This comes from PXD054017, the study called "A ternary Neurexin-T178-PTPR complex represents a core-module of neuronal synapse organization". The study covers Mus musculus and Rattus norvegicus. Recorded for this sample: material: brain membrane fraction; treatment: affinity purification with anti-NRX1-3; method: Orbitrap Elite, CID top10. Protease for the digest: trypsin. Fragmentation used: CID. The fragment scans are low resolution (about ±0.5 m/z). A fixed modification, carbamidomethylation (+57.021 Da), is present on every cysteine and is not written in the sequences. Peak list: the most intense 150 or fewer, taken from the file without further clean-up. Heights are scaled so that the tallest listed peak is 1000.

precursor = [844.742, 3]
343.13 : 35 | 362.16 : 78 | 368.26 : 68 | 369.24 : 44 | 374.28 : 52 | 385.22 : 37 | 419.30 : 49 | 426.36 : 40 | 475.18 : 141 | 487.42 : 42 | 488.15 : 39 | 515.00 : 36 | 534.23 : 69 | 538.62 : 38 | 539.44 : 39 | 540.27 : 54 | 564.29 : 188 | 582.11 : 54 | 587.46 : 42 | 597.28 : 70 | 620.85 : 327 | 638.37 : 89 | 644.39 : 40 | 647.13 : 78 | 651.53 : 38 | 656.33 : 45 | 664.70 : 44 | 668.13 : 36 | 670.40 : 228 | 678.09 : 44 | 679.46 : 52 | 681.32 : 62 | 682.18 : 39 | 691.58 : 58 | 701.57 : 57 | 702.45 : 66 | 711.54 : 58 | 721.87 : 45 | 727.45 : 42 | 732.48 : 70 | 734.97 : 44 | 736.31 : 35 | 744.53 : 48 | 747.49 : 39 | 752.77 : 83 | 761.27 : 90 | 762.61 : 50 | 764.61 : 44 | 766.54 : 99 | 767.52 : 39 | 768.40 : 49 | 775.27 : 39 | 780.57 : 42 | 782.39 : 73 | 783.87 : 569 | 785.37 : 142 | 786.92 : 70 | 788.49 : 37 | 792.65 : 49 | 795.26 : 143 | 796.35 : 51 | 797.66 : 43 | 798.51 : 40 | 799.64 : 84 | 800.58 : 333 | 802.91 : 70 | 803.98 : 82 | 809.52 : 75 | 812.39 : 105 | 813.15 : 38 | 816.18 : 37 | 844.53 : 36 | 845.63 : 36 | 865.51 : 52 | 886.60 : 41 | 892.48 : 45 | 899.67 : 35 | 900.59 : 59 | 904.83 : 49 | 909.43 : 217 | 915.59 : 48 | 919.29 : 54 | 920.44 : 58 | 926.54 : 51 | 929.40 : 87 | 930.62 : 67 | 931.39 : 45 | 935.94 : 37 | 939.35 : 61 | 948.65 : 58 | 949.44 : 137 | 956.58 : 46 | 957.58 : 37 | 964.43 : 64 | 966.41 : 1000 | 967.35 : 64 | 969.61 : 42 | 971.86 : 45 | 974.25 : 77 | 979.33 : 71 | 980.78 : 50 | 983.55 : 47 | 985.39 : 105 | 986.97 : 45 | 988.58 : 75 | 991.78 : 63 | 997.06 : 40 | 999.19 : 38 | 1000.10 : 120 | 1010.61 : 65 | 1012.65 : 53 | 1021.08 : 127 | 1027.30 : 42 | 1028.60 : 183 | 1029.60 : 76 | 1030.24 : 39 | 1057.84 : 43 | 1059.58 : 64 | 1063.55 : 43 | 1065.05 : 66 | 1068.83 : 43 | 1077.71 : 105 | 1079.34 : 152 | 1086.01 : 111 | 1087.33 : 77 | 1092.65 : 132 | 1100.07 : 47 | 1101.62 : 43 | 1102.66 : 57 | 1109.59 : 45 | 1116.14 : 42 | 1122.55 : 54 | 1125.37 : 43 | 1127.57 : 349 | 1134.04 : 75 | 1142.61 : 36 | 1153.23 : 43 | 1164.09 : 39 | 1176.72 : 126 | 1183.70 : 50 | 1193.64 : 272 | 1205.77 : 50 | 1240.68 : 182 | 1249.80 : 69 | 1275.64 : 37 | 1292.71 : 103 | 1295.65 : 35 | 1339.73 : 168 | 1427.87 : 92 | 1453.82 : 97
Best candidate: TM(+15.99)IIYFDQVLVNIGNNFDS(+27.99)ER (prob. 85%) / another sequence or form (prob. 15%)
Monoisotopic mass: 2531.2002 Da | Backbone bonds with an ion: 14 of 20 | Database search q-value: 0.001 | Precursor neutral mass: 2531.204 Da | Order taken from the database: T1-I3, I4-Y5, D7-Q8, S19-R21
Interpreted peaks: 362.16 b3, 419.30 y3, 534.23 y4, 564.29 b9(2+), 620.85 b10(2+), 638.37 b5, 670.40 b11(2+), 681.32 y5, 752.77 y13(2+), 783.87 b13(2+), 785.37 b6, 795.26 y6, 796.35 y6+i, 812.39 b14(2+), 909.43 y7, 949.44 y8-NH3, 966.41 y8, 967.35 y8+i, 1000.10 b17(2+), 1028.60 b8, 1086.01 y18(2+), 1109.59 b9-H2O, 1127.57 b9, 1193.64 y10, 1240.68 b10, 1292.71 y11, 1339.73 b11, 1453.82 b12